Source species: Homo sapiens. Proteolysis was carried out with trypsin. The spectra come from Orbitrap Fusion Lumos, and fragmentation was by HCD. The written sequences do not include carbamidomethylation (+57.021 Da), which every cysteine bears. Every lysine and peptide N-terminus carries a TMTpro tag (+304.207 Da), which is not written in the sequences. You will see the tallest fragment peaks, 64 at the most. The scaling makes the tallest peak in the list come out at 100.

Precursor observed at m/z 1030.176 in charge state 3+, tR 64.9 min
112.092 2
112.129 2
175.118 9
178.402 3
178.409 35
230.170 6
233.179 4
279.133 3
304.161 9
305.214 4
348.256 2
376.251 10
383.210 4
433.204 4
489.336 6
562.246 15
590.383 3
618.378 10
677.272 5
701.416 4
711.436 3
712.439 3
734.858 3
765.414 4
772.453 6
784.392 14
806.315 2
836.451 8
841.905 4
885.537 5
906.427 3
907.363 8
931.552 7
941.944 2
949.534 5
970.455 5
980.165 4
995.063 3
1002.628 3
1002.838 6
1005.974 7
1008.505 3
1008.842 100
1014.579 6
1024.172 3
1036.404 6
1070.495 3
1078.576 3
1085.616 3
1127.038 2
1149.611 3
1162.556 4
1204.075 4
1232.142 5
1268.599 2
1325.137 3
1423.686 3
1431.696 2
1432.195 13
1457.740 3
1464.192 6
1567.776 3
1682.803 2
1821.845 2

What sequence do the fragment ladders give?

The precursor has m/z 1030.176 and charge 3+, which gives a neutral mass of 3087.506 Da.

y series | from C-terminus | start H2O + H+ (19.018):
y1 175.118: +156.100 = R
y2 304.161: +129.043 = E
y3 433.204: +129.043 = E
y4 562.246: +129.042 = E
y5 677.272: +115.026 = D
y6 806.315: +129.043 = E
y7 907.363: +101.048 = T
y8 1036.404: +129.041 = E
y10 1567.776: +531.372 = a gap that may be K(+304.21) + V (this step gives no order)
y11 1682.803: +115.027 = D
Subtracting the last y ion from MH+: 1405.71 = an unread stretch

b ladder from the N-terminus, baseline proton = 1.007:
b1 376.251: +375.244 = A with the terminal +304.21
b2 489.336: +113.085 = L/I
b3 618.378: +129.042 = E
b4 765.414: +147.036 = M(+15.99)
b5 836.451: +71.037 = A
b6 949.534: +113.083 = L/I
b7 1078.576: +129.042 = E
b8 1149.611: +71.035 = A

Across the two ladders, b 1149.611 to the complement of y 1682.803: 257.11 = a gap that may be A + W, or E + Q (this step gives no order)

The steps fix ALEM(ox)ALEA[257.11 Da]D[531.372 Da]ETEDEEER, where a mass stands for residues that they leave open. L = Leu or Ile.

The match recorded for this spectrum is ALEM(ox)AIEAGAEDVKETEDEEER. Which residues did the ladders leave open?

GAE weighs 257.101, for the gap of 257.11.
VK(tmtpro) weighs 531.371, for the gap of 531.372.
The whole peptide comes to 3087.505 Da, against 3087.506 measured.

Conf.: very strong, 99%
What each peak is: y1 175.118, y2 304.161, cleaved tag 305.214, a1 348.256, b1 376.251, y3 433.204, b2 489.336, y4 562.246, a3 590.383, b3 618.378, y5 677.272, b4-CH4SO 701.416, y9^2 734.858, b4 765.414, b5-CH4SO 772.453, y10^2 784.392, y6 806.315, b5 836.451, y11^2 841.905, b6-CH4SO 885.537, y12^2 906.427, y7 907.363, y13^2 941.944, b6 949.534, y14^2 970.455, y15^2 1005.974, prec-CH4SO^3 1008.842, b7-CH4SO 1014.579, prec-H2O^3 1024.172, y8 1036.404, y16^2 1070.495, b7 1078.576, b8-CH4SO 1085.616, y17^2 1127.038, b8 1149.611, y18^2 1162.556, b12-CH4SO 1457.740, y10 1567.776, y11 1682.803